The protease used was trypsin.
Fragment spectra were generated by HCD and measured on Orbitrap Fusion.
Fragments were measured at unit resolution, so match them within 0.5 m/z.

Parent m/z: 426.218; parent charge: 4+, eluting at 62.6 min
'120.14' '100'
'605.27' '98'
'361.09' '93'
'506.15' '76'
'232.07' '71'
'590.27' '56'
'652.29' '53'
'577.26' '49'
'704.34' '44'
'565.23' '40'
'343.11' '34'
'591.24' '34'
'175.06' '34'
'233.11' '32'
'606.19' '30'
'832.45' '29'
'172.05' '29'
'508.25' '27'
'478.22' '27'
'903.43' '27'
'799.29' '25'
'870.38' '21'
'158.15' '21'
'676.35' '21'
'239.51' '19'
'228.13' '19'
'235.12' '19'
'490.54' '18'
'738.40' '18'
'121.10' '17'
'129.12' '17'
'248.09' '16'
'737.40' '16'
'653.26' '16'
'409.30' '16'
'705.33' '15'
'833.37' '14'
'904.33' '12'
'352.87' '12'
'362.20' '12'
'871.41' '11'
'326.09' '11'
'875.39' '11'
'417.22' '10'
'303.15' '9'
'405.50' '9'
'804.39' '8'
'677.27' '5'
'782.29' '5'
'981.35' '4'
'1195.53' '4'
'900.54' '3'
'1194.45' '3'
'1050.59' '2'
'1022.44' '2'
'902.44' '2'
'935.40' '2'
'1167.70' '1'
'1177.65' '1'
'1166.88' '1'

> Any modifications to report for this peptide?
Negative.

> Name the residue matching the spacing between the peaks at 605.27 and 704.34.
The residue mass of valine (V) is 99.07, which matches the gap of 99.07.

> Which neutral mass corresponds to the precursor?
1700.843 Da, from (m/z − 1.00728) × 4.

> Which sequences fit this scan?
RWYVVQAFSGFEGR
Probability correct: 0.99

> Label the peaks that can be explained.
imm(F): 120.14
a1: 129.12
b2²⁺: 172.05
y1: 175.06
y2: 232.07
b4²⁺: 303.15
b2-NH3: 326.09
b2: 343.11
b5²⁺: 352.87
y3: 361.09
y3+i: 362.20
b6²⁺: 417.22
a3: 478.22
b3: 506.15
y4: 508.25
y5: 565.23
a4: 577.26
b4: 605.27
b4+i: 606.19
y6: 652.29
y6+i: 653.26
a5: 676.35
b5: 704.34
b5+i: 705.33
y7-NH3: 782.29
y7: 799.29
a6: 804.39
b6: 832.45
b6+i: 833.37
y8: 870.38
y8+i: 871.41
b7: 903.43
b7+i: 904.33
y9-NH3: 981.35
b8: 1050.59
b10: 1194.45